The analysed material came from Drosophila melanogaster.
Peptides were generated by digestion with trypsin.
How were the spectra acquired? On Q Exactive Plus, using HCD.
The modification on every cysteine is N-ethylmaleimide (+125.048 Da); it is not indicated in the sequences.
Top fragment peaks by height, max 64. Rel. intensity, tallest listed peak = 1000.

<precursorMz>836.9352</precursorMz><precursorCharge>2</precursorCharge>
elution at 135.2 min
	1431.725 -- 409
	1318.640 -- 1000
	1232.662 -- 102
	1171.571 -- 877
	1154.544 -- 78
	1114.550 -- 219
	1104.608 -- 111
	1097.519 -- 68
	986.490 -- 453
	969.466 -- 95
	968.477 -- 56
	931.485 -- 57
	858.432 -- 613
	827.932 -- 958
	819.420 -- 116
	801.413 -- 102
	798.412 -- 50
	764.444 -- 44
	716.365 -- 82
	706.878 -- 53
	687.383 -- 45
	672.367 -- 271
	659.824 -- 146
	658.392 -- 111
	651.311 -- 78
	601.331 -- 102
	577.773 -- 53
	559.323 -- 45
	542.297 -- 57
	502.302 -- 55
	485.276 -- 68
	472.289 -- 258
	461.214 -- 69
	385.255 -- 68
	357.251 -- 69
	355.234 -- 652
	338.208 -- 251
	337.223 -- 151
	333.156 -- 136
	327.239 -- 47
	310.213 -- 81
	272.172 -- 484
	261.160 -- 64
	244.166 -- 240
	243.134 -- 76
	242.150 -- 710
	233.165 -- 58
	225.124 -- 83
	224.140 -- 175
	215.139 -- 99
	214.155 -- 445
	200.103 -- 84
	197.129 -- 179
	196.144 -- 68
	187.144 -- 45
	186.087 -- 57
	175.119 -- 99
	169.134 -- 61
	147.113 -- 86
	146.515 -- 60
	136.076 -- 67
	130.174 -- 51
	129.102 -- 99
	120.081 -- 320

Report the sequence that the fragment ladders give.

A precursor at m/z 836.9352 with charge 2+ means a neutral mass of 1671.856 Da.

Here is the y series, read from the C-terminus and starting from water plus a proton (19.018):
y1 175.119: +156.101 = R
y2 272.172: +97.053 = P
y3 385.255: +113.083 = L/I
y4 472.289: +87.034 = S
y5 601.331: +129.042 = E
y6 672.367: +71.036 = A
y7 801.413: +129.046 = E
y8 858.432: +57.019 = G
y9 986.490: +128.058 = Q
y10 1114.550: +128.060 = Q
y11 1171.571: +57.021 = G
y12 1318.640: +147.069 = F
y13 1431.725: +113.085 = L/I
Step from the last y ion to MH+: 241.14 = a gap, perhaps L/I + Q

Start at 1.007 (a proton) and follow the b series from the N-terminus:
b2 242.150: +241.143 = a gap, perhaps L/I + Q
b3 355.234: +113.084 = L/I
b4 502.302: +147.068 = F
b5 559.323: +57.021 = G
b6 687.383: +128.060 = Q

So far the sequence reads [241.143]LFGQQGEAESLPR, with masses in place of the unread parts. I and L are not distinguished.

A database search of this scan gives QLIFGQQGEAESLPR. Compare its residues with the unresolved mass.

QL accounts for the 241.143 gap (calc. 241.143).
Peptide mass: 1671.858 Da (calculated).

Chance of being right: 99%
Peak labels: Imm-F 120.08, y1 175.12, GQ internal 186.09, a2 214.16, b2-H2O 224.14, b2-NH3 225.12, IF-CO internal 233.17, b2 242.15, IF internal 261.16, y2 272.17, a3 327.24, FGQ internal 333.16, b3-H2O 337.22, b3-NH3 338.21, b3 355.23, y3 385.26, FGQQ internal 461.21, y4 472.29, b4-NH3 485.28, b4 502.30, b5-NH3 542.30, b5 559.32, y11-NH3++ 577.77, y5 601.33, y12-NH3++ 651.31, y12++ 659.82, y6 672.37, b6 687.38, y13++ 716.37, b7-NH3 798.41, y7 801.41, p-H2O++ 827.93, y8 858.43, y9-H2O 968.48, y9-NH3 969.47, y9 986.49, y10-NH3 1097.52, y10 1114.55, y11-NH3 1154.54, y11 1171.57, y12 1318.64, y13 1431.73